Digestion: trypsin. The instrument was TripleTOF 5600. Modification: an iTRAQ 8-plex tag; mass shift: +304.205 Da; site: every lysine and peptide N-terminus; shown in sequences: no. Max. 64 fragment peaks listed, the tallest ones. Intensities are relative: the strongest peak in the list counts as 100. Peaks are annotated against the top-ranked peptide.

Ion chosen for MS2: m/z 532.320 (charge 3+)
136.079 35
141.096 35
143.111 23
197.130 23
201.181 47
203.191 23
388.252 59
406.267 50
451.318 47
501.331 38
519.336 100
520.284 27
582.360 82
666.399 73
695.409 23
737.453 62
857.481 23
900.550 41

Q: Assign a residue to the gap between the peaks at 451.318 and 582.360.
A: The peaks are 131.042 apart, matching methionine (M) with residue mass 131.040.

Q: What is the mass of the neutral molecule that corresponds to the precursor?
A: Neutral mass = 3 × (m/z − 1.00728) = 1593.938 Da.

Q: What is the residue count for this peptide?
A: Residue count: 8.

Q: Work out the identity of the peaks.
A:
ion	m/z
y1 +K	451.318
y2 +M	582.360
b1 +T	406.267
b2 +L	519.336
b3 +F	666.399
b4 +A	737.453
b2-H2O	501.331

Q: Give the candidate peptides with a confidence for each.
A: TLFAYLMK, 99%

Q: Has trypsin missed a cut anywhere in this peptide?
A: It has none.

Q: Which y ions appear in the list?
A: y1 and y2.

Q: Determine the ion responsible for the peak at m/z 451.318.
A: You are looking at y1 at m/z 451.318, which corresponds to the last residue (K), charge 1+.

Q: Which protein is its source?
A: Sarcosine oxidase subunit beta (TEU_04170, A0A097QSZ9), residues 149 to 156.